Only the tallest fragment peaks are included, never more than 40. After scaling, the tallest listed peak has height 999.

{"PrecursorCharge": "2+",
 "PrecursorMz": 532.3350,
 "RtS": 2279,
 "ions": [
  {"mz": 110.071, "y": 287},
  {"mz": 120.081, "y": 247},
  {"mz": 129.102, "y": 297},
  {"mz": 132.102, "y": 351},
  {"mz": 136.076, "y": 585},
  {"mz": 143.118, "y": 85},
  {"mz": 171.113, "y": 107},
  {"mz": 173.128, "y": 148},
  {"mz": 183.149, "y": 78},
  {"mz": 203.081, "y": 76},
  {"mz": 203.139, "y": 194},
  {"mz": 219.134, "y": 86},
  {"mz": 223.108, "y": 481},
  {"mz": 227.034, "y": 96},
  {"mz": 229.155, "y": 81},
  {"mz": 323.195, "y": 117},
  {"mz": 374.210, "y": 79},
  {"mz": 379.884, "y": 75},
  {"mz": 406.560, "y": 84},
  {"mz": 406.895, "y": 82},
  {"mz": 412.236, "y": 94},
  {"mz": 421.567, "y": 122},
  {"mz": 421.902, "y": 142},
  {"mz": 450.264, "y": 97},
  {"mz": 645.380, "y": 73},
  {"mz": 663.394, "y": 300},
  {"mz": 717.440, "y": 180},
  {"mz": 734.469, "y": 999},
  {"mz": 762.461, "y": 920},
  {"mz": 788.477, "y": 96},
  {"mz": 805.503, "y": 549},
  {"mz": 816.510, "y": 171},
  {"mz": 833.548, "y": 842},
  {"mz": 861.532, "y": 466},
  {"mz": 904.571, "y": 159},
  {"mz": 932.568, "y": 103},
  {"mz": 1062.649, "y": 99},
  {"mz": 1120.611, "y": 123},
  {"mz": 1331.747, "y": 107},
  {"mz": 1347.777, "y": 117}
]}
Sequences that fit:
1) KRSKYVVAL - 0.99
Molecular formula: C49H86N14O12 | Calculated monoisotopic mass: 1062.6550 Da | Precursor mass error: +0.5 ppm | Bonds covered: 4 of 8 | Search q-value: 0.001 | Taxon: Homo sapiens | Stretches of unproven order: K1-Y5
Marked peaks:
132.102: y(1)
136.076: Y immonium
203.139: y(2)
323.195: b(5)-H2O 2+
645.380: b(5)-H2O
663.394: b(5)
734.469: a(6)
762.461: b(6)
861.532: b(7)
904.571: a(8)
932.568: b(8)

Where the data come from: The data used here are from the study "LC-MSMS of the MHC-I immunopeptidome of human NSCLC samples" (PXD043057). Sample: Homo sapiens. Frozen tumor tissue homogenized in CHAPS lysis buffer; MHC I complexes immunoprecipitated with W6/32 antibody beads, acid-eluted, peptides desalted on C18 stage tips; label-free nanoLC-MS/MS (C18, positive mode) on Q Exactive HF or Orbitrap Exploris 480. Conditions of this sample: material: lung tumor tissue; clinical group: non-small cell lung carcinoma; extract: MHC class I immunoprecipitation (W6/32), eluted peptides. The peptides went into the measurement without being digested by a protease.